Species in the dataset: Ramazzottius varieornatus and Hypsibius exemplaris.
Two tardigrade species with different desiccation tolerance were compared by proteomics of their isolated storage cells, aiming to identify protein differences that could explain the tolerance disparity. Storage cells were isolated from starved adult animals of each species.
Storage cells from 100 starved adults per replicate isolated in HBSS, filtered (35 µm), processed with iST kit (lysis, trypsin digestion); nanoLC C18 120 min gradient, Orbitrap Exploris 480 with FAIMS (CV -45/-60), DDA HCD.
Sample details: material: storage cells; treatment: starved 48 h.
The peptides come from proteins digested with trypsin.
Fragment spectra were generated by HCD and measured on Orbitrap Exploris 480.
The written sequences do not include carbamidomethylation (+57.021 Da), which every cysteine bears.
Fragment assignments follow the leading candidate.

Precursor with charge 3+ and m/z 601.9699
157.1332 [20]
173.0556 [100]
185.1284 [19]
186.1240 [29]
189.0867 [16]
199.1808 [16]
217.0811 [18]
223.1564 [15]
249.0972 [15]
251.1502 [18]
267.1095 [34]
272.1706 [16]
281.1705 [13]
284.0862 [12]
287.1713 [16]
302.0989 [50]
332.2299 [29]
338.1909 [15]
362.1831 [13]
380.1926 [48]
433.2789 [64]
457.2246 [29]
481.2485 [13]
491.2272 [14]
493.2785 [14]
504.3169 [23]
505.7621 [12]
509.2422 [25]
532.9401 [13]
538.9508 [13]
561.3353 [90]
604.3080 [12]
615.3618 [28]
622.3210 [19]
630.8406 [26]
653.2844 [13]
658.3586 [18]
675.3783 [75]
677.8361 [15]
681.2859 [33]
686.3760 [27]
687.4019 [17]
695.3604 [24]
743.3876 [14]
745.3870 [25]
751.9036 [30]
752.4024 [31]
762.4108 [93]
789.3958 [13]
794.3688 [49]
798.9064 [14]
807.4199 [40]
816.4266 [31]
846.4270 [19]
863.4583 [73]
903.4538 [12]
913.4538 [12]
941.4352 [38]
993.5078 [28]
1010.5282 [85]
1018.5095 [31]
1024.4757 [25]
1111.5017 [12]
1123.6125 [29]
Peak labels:
mz,ion
332.2299,y3 +GKK
433.2789,y4 +T
504.3169,y5 +A
561.3353,y6 +G
281.1705,y6^2
675.3783,y7 +N
338.1909,y7^2
762.4108,y8 +S
863.4583,y9 +T
1010.5282,y10 +F
505.7621,y10^2
1123.6125,y11 +I
630.8406,y12^2 +H
695.3604,y13^2 +E
751.9036,y14^2 +L
816.4266,y15^2 +E
173.0556,b2 +GD
302.0989,b3 +E
681.2859,b6 +LEH
794.3688,b7 +I
941.4352,b8 +F
658.3586,y7-17
745.3870,y8-17
846.4270,y9-17
993.5078,y10-17
622.3210,y12-17^2
743.3876,y14-17^2
807.4199,y15-18^2
284.0862,b3-18
1024.4757,b9-18
1111.5017,b10-18
186.1240,GK internal
189.0867,TS internal
223.1564,HI-28 internal
249.0972,EH-18 internal
251.1502,HI internal
267.1095,EH internal
287.1713,TGK internal
362.1831,LEH-18 internal
380.1926,LEH internal
493.2785,LEHI internal
752.4024,y14^2+i
ID: GDELEHIFTSNGATGKK - 99%
Modified residues: none
Chemical formula: C77H122N22O28
Calculated monoisotopic mass: 1802.8799 Da
Precursor error: +4.4 ppm
Intensity explained: 79%
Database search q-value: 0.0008
Source protein: SAHS6 (RvY_02421-1, A0A1D1UJP0)
Residues: 147-163
Taxon: Ramazzottius varieornatus
Measured neutral mass: 1802.888 Da
Specificity: one end was not made by the enzyme